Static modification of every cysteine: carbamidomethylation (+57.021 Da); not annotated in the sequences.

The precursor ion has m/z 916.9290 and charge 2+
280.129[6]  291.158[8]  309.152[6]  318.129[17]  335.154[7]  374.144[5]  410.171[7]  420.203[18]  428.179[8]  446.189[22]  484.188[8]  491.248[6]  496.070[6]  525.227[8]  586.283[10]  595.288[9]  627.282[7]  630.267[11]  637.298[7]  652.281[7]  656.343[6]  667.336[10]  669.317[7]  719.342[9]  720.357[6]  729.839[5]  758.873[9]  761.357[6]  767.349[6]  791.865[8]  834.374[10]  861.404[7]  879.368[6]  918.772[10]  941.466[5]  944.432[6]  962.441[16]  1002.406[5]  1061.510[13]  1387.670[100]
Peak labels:
420.203	y4
491.248	y5 +A
834.374	y8 +DDL
962.441	y9 +Q
1061.510	y10 +V
595.288	y11 2+ +Q
1387.670	y13 +PT
318.129	b3 +SET
446.189	b4 +Q
944.432	y9-H2O
586.283	y11-H2O 2+
637.298	y12-NH3 2+
428.179	b4-H2O
525.227	b5-H2O
669.317	internal PTQVQD
Rank 1: SETQPTQVQDDLAESGK, 99%
PTMs: none; Chemical formula: C74H121N21O33; Error: -0.1 ppm; Intensity explained: 59%; Cleavages seen: 8 of 16; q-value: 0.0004; Protein match: Mitochondria-eating protein (Spata18, Q0P557); Precursor neutral mass: 1831.843 Da; Stretches of unproven order: S1-T3, P5-T6, D10-L12, E14-K17

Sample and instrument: Material from Mus musculus was analysed. Sample details: material: sperm from caudal epididymis; time: 8 weeks old; multiplexed genotypes: Tmem232 knockout and wild type. Proteins were subjected to digestion with trypsin. The data come from timsTOF Pro. Charge deconvolution was applied to those fragments whose charge was readable.